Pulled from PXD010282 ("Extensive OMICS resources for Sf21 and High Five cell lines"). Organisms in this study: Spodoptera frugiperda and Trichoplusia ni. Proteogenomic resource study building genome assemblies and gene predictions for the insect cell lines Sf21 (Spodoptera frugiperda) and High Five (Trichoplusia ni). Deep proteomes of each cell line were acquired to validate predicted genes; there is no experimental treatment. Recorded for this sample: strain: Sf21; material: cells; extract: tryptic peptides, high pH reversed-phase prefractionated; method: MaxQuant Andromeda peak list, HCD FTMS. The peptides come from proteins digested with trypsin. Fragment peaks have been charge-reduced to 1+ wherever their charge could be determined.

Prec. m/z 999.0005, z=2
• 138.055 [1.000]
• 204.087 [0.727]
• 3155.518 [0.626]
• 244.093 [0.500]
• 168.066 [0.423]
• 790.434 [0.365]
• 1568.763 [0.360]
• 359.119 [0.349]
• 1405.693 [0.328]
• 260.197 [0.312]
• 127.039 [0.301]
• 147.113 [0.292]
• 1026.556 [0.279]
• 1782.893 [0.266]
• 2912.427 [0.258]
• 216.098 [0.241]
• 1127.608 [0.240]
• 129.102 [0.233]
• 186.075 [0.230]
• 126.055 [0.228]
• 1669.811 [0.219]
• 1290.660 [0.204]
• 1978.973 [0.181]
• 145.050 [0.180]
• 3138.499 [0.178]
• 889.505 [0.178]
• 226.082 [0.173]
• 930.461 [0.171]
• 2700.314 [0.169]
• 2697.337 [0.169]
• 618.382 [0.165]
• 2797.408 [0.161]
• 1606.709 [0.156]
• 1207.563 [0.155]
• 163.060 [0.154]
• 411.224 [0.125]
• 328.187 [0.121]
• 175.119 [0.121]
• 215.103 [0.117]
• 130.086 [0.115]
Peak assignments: 790.434 -> y8; 1568.763 -> y14; 1405.693 -> y13; 260.197 -> y2; 147.113 -> y1; 1026.556 -> y10; 1782.893 -> y16; 1127.608 -> y11; 129.102 -> y1-H2O; 1669.811 -> y15; 1290.660 -> y12; 889.505 -> y9; 618.382 -> y6; 1606.709 -> b15-H2O; 1207.563 -> b10; 411.224 -> b4-H2O; 328.187 -> b3; 215.103 -> b2; 130.086 -> y1-NH3
Suggested sequence: VDLTYDYTHVGDSASILK
Confidence in the match: 0.99
Modifications: none
Precursor error: +3.8 ppm
Bonds covered: 12 of 17
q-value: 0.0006
Residues the ladder does not order: V1-D2, G11-D12, S13-I16